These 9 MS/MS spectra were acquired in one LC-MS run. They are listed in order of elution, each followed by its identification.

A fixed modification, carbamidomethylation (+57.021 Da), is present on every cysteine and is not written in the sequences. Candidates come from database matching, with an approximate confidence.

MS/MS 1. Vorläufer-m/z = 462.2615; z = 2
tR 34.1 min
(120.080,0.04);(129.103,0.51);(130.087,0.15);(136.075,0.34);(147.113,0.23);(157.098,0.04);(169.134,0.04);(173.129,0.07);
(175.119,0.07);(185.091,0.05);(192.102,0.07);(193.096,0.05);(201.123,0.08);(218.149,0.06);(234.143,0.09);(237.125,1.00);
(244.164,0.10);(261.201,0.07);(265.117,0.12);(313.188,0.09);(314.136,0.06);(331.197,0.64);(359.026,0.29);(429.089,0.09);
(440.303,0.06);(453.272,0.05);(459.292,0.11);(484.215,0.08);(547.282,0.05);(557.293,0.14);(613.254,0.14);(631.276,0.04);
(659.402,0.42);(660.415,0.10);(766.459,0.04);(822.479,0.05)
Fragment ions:
mz,ion
147.113,y1
234.143,y2
331.197,y3
459.292,y4
659.402,y6
822.479,y7
265.117,b2
129.103,y1-H2O
130.087,y1-NH3
313.188,y3-H2O
237.125,a2
157.098,int(PS-CO)
173.129,int(SL-CO)
185.091,int(PS)
201.123,int(SL)
136.075,imm(Y)
ID: TYSLKPSK
Chance of being right: 99%
Runners-up: none
Precursor error: -4.3 ppm

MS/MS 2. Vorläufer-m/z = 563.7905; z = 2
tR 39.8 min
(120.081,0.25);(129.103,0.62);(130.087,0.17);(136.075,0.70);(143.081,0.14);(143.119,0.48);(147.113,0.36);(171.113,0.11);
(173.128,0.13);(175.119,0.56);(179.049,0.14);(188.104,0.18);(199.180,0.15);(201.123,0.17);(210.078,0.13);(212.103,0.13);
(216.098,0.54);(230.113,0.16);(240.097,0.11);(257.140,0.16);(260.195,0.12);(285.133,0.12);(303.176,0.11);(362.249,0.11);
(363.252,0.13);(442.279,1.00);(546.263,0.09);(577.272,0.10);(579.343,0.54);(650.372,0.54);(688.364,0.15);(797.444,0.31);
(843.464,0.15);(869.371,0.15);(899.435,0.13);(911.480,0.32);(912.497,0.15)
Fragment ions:
mz,ion
175.119,y1
442.279,y4
579.343,y5
650.372,y6
797.444,y7
911.480,y8
216.098,b2
188.104,a2
143.119,int(AV-CO)
171.113,int(AV)
120.081,imm(F)
ID: NTNFAHPAVR
Chance of being right: 99%
Runners-up: none
Precursor error: -1.3 ppm

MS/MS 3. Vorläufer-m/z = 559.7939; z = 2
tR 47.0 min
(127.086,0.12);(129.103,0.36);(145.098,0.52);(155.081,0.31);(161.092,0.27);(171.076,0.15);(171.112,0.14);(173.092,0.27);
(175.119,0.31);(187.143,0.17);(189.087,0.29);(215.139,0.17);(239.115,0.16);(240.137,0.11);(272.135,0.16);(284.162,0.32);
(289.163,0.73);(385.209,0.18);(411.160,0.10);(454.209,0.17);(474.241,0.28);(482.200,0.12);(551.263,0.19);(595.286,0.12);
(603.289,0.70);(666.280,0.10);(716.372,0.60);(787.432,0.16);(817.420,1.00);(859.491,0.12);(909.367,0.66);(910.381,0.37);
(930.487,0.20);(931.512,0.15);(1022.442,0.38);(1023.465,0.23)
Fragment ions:
mz,ion
175.119,y1
289.163,y2
474.241,y4
603.289,y5
716.372,y6
817.420,y7
930.487,y8
189.087,b2
272.135,y2-NH3
171.076,b2-H2O
284.162,b3-H2O
385.209,b4-H2O
161.092,a2
187.143,int(LT-CO)
215.139,int(LT)
ID: TSLTIENANR
Chance of being right: 99%
Runners-up: none
Precursor error: +0.4 ppm

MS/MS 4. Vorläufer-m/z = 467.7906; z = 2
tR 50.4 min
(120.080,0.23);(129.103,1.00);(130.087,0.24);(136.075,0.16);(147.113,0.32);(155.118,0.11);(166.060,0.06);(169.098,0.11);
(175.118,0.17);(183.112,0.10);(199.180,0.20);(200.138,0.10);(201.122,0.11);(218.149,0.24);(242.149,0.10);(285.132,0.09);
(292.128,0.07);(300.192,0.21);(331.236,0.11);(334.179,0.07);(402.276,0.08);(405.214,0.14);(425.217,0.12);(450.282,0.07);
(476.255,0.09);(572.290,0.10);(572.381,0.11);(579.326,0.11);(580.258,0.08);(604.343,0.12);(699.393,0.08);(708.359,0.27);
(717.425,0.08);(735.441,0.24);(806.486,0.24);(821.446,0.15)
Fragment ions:
mz,ion
147.113,y1
218.149,y2
331.236,y3
402.276,y4
572.381,y6
735.441,y7
806.486,y8
200.138,b2
604.343,b6
717.425,b7
129.103,y1-H2O
130.087,y1-NH3
201.122,y2-NH3
183.112,b2-NH3
242.149,int(GLA)
292.128,int(AYG)
334.179,int(YGL)
405.214,int(AYGL)
136.075,imm(Y)
ID: KAYGLALAK
Chance of being right: 99%
Runners-up: none
Precursor error: +2.0 ppm

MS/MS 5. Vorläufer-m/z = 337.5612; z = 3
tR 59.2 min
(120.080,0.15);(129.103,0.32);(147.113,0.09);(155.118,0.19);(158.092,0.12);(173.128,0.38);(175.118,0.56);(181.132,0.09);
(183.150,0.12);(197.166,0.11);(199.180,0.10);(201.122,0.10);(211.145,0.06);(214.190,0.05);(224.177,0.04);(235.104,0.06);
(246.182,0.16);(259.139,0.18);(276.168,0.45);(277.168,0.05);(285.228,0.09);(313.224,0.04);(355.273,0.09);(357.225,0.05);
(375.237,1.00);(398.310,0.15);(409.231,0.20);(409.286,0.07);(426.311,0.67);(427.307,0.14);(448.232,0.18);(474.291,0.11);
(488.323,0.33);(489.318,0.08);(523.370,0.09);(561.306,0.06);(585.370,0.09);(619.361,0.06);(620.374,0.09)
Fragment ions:
mz,ion
175.118,y1
276.168,y2
375.237,y3
488.323,y4
585.370,y5
355.273,b3
426.311,b4
523.370,b5
158.092,y1-NH3
259.139,y2-NH3
357.225,y3-H2O
224.177,b2-H2O
409.286,b4-NH3
214.190,a2
183.150,int(PL-CO)
211.145,int(PL)
ID: KIIAPLVTR
Chance of being right: 99%
Runners-up: none
Precursor error: -3.0 ppm

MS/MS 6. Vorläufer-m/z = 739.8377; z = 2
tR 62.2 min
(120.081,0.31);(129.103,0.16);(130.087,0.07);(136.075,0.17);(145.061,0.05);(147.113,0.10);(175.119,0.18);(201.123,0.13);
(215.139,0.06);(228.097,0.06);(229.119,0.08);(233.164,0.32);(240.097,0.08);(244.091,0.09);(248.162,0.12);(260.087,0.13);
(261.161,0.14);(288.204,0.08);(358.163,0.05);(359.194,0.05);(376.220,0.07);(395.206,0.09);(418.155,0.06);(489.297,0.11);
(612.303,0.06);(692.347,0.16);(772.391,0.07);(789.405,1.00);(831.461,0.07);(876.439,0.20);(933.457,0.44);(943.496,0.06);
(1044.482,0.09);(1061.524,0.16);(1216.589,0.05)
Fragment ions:
mz,ion
175.119,y1
288.204,y2
692.347,y5
789.405,y6
876.439,y7
933.457,y8
1061.524,y9
418.155,b5
1044.482,y9-NH3
228.097,b3-H2O
145.061,int(SG)
233.164,int(FL-CO)
244.091,int(DQ)
260.087,int(SGD)
261.161,int(FL)
120.081,imm(F)
ID: ASSGDQGSPPCFLR
Chance of being right: 99%
Runners-up: none
Precursor error: -0.8 ppm

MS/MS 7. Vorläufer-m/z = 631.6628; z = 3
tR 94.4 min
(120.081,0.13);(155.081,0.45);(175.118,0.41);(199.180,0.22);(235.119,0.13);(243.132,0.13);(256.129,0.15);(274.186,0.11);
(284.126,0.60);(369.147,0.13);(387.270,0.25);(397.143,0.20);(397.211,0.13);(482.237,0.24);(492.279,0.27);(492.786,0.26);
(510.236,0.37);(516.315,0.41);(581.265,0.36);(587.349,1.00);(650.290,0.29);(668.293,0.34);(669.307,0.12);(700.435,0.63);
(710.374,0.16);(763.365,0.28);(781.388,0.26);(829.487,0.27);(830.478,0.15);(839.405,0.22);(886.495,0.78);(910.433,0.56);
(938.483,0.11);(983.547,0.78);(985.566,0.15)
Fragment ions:
mz,ion
175.118,y1
274.186,y2
387.270,y3
516.315,y4
587.349,y5
700.435,y6
829.487,y7
886.495,y8
983.547,y9
492.279,y9²⁺
397.143,b4
510.236,b5
581.265,b6
668.293,b7
781.388,b8
910.433,b9
650.290,b7-H2O
763.365,b8-H2O
482.237,a5
155.081,int(PG)
243.132,int(LE)
284.126,int(EPG)
ID: GSDHLASLEPGELAELVR
Chance of being right: 99%
Runners-up: none
Precursor error: +1.4 ppm

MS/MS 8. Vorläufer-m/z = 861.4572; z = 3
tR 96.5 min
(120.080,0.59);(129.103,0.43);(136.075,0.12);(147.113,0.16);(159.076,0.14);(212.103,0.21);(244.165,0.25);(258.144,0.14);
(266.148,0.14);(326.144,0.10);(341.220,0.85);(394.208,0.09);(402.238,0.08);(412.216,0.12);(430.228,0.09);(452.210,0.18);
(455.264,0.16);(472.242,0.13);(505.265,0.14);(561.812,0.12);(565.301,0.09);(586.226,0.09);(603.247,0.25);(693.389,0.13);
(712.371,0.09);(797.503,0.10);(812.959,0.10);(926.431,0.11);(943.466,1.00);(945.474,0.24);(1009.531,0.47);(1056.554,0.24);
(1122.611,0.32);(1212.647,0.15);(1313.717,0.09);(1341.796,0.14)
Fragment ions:
mz,ion
147.113,y1
244.165,y2
341.220,y3
455.264,y4
943.466,y8
472.242,y8²⁺
1056.554,y9
1212.647,y11
159.076,b2
430.228,b5
1009.531,b11
505.265,b11²⁺
1122.611,b12
561.812,b12²⁺
129.103,y1-H2O
926.431,y8-NH3
212.103,b3-H2O
412.216,b5-H2O
402.238,a5
258.144,int(TGV)
266.148,int(PPA)
326.144,int(PNN)
565.301,int(PPAADL)
120.080,imm(F)
136.075,imm(Y)
ID: ASASLKPPAADLFTGVLPNNYNPPK
Chance of being right: 90%
Runners-up: none
Precursor error: -1.7 ppm

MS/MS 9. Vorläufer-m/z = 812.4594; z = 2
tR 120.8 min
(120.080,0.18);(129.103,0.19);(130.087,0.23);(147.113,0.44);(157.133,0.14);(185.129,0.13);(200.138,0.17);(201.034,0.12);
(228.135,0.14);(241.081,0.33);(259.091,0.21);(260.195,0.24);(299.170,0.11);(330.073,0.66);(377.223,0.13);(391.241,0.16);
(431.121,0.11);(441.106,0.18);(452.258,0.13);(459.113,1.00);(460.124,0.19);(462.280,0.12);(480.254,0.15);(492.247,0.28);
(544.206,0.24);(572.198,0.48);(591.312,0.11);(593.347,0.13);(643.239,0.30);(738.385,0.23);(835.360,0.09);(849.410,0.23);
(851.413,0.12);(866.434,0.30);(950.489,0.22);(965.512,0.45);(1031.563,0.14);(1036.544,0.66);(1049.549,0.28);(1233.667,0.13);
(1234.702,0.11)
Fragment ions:
mz,ion
147.113,y1
260.195,y2
391.241,y3
462.280,y4
1031.563,y9
185.129,b2
480.254,b5
593.347,b6
851.413,b8
950.489,b9
1049.549,b10
1233.667,b12
129.103,y1-H2O
130.087,y1-NH3
157.133,a2
452.258,a5
ID: ALTGHLEEVVLAMLK
Chance of being right: 99%
Runners-up: none
Precursor error: -1.4 ppm

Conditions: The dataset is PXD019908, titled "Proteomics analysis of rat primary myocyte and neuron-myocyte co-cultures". The biological material was derived from Rattus norvegicus. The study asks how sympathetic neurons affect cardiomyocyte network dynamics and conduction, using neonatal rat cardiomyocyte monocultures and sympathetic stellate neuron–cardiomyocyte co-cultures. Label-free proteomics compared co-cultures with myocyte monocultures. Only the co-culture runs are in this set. Sample conditions: material: neonatal cardiomyocyte and sympathetic neuron co-culture cells; treatment: co-culture with sympathetic stellate neurons. Digestion of the proteins employed trypsin. Tandem mass spectra were obtained on Q Exactive.